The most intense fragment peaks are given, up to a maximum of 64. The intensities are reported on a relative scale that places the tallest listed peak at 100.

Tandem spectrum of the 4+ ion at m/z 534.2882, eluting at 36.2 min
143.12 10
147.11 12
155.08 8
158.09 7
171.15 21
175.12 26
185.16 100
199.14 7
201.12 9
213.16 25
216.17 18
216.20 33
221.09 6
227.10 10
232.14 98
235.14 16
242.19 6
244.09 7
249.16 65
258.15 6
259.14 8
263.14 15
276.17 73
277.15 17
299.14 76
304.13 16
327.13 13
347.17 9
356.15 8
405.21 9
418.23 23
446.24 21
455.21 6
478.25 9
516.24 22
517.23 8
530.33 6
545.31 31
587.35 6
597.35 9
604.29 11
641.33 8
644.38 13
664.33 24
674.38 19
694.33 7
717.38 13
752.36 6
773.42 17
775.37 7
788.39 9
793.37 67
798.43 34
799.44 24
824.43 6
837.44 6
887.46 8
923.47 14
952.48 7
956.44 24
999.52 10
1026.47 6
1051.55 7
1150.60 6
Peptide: IVYYPTRGGKPEEVVVDGR
Estimated confidence: 0.99
PTMs: none; Precursor mass error: +0.9 ppm; Intensity explained: 34%; Protein: Collagen alpha-1(XIV) chain (COL14A1, E1BA17); Measured neutral mass: 2133.124 Da; Order not shown by the fragments: I1-V2, P5-K10, P11-E12
Peak labels: 185.16: a2, 232.14: y2, 798.43: y15^2, 545.31: y5, 175.12: y1, 213.16: b2, 446.24: y4, 773.42: y7, 644.38: y6, 999.52: y9, 347.17: y3, 597.35: internal PTRGGK, 641.33: y17^3, 356.15: internal PEE, 158.09: y1-NH3, 952.48: y17-H2O^2
Looks chimeric with: LYEWTTEK (2+), giving 147.11: y1, 277.15: b2, 478.25: y4, 664.33: y5, 793.37: y6, 956.44: y7

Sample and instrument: The material is from Bos taurus. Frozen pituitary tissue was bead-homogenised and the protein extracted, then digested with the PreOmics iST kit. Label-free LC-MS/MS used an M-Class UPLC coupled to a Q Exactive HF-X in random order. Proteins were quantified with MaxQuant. Sample details: material: anterior pituitary; time: 21 weeks of age. The proteins underwent trypsin digestion. Fragmented using HCD.